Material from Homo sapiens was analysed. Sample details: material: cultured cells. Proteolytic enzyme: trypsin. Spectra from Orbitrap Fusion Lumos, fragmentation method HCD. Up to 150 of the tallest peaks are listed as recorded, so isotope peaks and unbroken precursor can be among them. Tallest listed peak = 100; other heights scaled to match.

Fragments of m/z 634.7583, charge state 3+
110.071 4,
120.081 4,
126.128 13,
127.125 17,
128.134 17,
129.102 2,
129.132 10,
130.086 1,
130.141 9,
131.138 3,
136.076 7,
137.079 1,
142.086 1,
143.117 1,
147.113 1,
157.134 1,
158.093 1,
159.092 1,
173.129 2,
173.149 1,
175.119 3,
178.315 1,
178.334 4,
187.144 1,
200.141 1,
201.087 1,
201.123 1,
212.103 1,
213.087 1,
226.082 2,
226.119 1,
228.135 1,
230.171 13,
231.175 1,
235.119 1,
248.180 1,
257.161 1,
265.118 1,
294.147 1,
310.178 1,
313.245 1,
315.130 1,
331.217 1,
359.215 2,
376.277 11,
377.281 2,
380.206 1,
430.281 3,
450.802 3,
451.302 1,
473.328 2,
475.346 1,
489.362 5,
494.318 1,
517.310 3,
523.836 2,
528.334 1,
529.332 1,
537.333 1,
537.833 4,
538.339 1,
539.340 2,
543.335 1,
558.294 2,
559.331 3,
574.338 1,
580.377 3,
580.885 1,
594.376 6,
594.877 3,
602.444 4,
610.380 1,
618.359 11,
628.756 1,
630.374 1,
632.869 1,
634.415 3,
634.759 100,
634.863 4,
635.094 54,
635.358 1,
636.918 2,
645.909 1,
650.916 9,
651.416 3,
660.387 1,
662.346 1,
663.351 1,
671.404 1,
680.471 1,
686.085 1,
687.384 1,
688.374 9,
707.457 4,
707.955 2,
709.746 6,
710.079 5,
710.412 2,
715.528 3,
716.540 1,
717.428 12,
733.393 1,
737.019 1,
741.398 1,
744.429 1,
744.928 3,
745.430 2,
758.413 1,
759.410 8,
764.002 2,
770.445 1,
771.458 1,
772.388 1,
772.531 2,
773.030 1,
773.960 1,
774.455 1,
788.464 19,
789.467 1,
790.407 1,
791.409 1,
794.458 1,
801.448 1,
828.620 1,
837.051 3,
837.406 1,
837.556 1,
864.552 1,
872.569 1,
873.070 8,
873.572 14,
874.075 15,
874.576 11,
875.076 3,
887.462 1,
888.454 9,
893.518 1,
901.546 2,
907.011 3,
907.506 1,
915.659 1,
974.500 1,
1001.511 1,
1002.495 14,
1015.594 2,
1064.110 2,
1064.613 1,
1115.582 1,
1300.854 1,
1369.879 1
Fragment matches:
tag reporter: 126.128
tag reporter: 127.125
tag reporter: 128.134
tag reporter: 129.132
tag reporter: 130.141
tag reporter: 131.138
intact tag: 230.171
intact tag 13C: 231.175
a1: 331.217
b1: 359.215
y1: 376.277
y1 13C: 377.281
b4++: 450.802
b4++ 13C: 451.302
y2: 489.362
b5++: 494.318
b6++: 537.833
b6++ 13C: 538.339
b3: 543.335
b7++: 594.376
b7++ 13C: 594.877
y3: 602.444
precursor-H2O+++: 628.756
precursor+++: 634.759
precursor+++ 13C: 635.094
b8++: 650.916
b8++ 13C: 651.416
y8++: 680.471
b9++: 707.457
b9++ 13C: 707.955
y4: 715.528
y9++: 737.019
b10++: 764.002
y10++: 772.531
y10++ 13C: 773.030
y5: 828.620
y6: 915.659
Matches: {"[TMT6plex]-EAIK[TMT6plex]SSLIILK[TMT6plex]": 0.99}
Modified residues: a TMT 6/10/11-plex tag on the N-terminus, a TMT 6/10/11-plex tag on K4 and a TMT 6/10/11-plex tag on K11
Precursor error: -0.2 ppm
Intensity explained: 52%
Source protein: Proteasome subunit alpha type-5 (PSMA5, P28066)
Precursor neutral mass: 1901.253 Da
Probable co-eluting peptide: [TMT6plex]-TVEEAENIAVTSGVVR, charge 3, m/z 635.02; its peaks: y1 175.119, y4 430.281, y5 517.310, b3 559.331, y6 618.359, b4 688.374, y7 717.428, b5 759.410, y8 788.464, b6 888.454, y9 901.546, b7 1002.495, y10 1015.594, b8 1115.582